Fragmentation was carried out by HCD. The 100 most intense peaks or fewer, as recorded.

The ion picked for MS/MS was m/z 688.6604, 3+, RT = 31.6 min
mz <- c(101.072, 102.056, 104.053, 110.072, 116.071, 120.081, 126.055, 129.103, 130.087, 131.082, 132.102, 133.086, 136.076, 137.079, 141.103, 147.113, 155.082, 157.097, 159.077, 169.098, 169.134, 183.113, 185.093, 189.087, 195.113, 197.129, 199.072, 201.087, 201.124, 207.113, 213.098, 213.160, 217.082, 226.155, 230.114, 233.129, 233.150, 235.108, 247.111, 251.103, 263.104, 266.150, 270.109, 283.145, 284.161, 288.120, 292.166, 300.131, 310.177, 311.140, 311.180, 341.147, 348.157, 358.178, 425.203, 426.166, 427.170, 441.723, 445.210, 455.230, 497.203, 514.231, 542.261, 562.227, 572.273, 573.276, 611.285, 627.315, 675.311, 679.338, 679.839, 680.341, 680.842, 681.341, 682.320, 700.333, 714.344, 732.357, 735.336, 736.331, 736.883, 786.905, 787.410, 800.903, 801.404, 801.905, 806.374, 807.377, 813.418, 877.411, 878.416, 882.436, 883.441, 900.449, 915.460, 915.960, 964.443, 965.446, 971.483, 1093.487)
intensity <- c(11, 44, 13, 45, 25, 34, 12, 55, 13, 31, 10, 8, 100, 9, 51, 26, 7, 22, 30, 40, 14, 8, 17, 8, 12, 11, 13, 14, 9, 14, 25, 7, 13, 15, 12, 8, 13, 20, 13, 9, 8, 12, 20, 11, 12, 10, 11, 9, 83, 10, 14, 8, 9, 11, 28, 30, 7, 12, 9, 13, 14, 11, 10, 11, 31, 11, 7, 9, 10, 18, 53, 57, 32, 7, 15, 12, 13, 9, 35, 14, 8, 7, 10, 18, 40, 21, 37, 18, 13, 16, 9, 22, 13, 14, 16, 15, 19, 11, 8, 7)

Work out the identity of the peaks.
136.076 (immonium Y), 310.177 (y2+), 129.103 (y1-H2O+), 141.103 (a2+), 102.056 (immonium E), 169.098 (b2+), 806.374 (y6+), 735.336 (y5+), 120.081 (immonium F), 572.273 (y4+), 426.166 (int(YFD)), 425.203 (y3+), 147.113 (y1+), 882.436 (b9-H2O+), 270.109 (int(SAE-H2O)), 964.443 (y8+), 807.377 (y6+ 13C), 877.411 (y7+), 682.320 (b7-H2O+), 311.180 (y2+ 13C), 497.203 (int(AYFD)), 900.449 (b9+), 813.418 (b8+), 455.230 (int(PPPY)), 883.441 (b9-H2O+ 13C), 130.087 (y1-NH3+), 700.333 (b7+), 230.114 (int(SAA)), 266.150 (b3+), 292.166 (y2-H2O+), 573.276 (y4+ 13C), 358.178 (int(PPY)), 965.446 (y8+ 13C), 542.261 (int(PPPYS)), 288.120 (int(SAE)), 137.079 (immonium Y 13C), 348.157 (int(PYS)), 445.210 (int(PPYS)), 878.416 (y7+ 13C), 971.483 (b10+), 1093.487 (y9+), 427.170 (int(YFD) 13C)

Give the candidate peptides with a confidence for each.
APPPYSSISAESAAYFDYK (99%)

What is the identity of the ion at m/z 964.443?
The ion observed at m/z 964.443 is y8+. It represents the last 8 residues (SAAYFDYK), charge 1+.